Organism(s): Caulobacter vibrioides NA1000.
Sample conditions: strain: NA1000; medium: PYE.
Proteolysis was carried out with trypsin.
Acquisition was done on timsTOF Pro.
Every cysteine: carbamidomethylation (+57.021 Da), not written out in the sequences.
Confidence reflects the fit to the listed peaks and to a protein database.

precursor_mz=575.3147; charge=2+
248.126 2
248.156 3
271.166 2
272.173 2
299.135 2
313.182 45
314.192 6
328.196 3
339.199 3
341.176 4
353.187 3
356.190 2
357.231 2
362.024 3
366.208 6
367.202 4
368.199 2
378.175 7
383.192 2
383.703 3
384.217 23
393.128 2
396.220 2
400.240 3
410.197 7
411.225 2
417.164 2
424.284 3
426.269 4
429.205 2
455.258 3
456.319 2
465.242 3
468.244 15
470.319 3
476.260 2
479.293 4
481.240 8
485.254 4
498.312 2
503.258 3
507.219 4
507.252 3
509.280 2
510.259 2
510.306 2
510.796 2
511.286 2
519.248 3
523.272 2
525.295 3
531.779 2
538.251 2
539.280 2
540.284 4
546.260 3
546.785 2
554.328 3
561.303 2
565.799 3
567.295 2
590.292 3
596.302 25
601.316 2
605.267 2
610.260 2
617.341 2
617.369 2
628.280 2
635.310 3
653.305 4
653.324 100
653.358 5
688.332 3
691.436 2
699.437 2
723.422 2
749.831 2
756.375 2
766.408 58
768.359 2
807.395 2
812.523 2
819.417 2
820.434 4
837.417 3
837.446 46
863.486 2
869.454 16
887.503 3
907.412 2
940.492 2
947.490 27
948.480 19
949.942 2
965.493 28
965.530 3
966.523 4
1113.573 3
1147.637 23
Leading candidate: AIQALGGAGYTK
Conf.: very high, 99%
Mods: none | Theoretical neutral mass: 1148.6190 Da | Precursor mass error: -3.6 ppm | Matched intensity: 62% | Backbone bonds with an ion: 9 of 11 | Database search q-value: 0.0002 | Observed mass: 1148.615 Da | Termini: one end was not made by the enzyme | Residues the ladder does not order: A1-I2, T11-K12
Peaks accounted for:
  248.156 y2
  313.182 b3
  366.208 b4-H2O
  367.202 b4-NH3
  383.703 y8++
  384.217 b4
  411.225 y3
  426.269 IQAL internal
  468.244 y4
  479.293 b5-H2O
  539.280 y5
  554.328 b6
  596.302 y6
  635.310 y7-H2O
  653.324 y7
  766.408 y8
  837.446 y9
  947.490 y10-H2O
  948.480 y10-NH3
  965.493 y10